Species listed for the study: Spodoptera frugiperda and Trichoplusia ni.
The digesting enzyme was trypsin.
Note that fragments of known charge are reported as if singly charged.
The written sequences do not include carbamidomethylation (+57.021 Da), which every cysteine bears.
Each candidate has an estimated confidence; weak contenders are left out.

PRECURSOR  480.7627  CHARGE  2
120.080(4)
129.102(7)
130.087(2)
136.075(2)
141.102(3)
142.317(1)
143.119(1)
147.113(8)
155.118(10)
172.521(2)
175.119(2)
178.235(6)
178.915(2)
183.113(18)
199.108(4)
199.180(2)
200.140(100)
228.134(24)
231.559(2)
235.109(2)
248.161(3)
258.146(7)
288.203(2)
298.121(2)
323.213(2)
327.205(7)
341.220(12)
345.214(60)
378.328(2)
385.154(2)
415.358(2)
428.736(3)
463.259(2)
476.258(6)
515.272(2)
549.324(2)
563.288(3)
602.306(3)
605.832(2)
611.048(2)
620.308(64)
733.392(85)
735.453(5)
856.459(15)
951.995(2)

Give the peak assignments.
y1 +K 147.113; y2 +T 248.161; y3 +P 345.214; y4 +M 476.258; y5 +S 563.288; y6 +G 620.308; y7 +L 733.392; b2 +NL 228.134; b3 +L 341.220; y1-H2O 129.102; y1-NH3 130.087; y3-H2O 327.205; a2 200.140; PT internal 199.108; LGS internal 258.146

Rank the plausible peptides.
NLLGSMPTK (almost certain, 99%)

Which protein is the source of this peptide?
DNA polymerase (LOC118262491, A0A9R0CUN2, Spodoptera frugiperda), residues 122 to 130; it is shared, with other genes numbering 2.

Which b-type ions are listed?
b2 and b3.